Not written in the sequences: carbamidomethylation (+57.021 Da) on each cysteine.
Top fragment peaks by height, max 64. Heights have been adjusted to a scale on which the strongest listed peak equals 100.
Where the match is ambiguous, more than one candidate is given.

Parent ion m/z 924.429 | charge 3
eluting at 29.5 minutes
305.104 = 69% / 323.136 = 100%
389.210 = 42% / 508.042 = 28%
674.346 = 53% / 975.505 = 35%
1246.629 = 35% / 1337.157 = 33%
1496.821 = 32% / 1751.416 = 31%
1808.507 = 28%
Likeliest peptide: EAGTENSGDQVATHQAAETTVGLDVDR, probability 0.60
Neutral mass: 2770.265 Da
Assigned peaks: y3 +VDR (389.21); y6 +GLD (674.35); y9 +TTV (975.51); y12 +AAE (1246.63)

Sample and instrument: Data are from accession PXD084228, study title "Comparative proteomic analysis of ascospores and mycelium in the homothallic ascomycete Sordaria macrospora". Origin (species): Sordaria macrospora. Sample conditions: genotype: wild type; medium: SWG medium. Proteolysis: trypsin. Note that the data were acquired on Q Exactive HF with HCD fragmentation.